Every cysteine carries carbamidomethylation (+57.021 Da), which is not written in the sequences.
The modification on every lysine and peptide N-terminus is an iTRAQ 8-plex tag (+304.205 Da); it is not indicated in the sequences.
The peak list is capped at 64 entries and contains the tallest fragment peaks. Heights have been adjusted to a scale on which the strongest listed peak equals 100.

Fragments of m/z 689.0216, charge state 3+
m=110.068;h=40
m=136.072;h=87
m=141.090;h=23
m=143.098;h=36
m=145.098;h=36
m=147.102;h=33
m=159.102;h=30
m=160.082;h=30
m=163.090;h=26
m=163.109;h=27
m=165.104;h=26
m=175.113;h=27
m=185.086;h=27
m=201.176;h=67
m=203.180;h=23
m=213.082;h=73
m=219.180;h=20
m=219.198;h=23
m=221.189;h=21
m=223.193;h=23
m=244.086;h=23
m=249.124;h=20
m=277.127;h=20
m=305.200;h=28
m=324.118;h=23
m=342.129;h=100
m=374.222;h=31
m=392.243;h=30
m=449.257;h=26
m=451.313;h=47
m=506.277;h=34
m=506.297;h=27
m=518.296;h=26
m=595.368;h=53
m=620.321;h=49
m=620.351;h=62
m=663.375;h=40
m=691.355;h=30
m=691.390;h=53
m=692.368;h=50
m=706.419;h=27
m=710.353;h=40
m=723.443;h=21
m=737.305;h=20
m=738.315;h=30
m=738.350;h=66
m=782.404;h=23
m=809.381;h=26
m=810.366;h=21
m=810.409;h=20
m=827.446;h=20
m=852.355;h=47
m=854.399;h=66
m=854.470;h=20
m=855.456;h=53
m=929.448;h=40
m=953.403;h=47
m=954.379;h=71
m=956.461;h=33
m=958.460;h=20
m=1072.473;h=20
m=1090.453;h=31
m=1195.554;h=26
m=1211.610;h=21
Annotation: y1 at 451.31 | y3 at 595.37 | y4 at 723.44 | y8 at 1211.61 | b1 at 392.24 | b2 at 506.30 | b3 at 620.32 | b4 at 691.36 | b8 at 1195.55
Best match: SNNAYPDEFQGSK - 0.90
PTMs: only the fixed ones
Formula: C76[13C]14H137N23[15N]2O30
Calculated monoisotopic mass: 2064.0374 Da
Share of listed intensity explained: 13%
Order not shown by the fragments: P6-E8, G11-S12

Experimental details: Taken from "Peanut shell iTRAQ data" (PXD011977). The sample originates from Arachis hypogaea. Recorded for this sample: run type: fraction series; material: shell; extract: high-pH reversed-phase peptide fraction; itraq channels: mixed treatment conditions. Proteins were proteolysed with trypsin. Data were collected on TripleTOF 5600.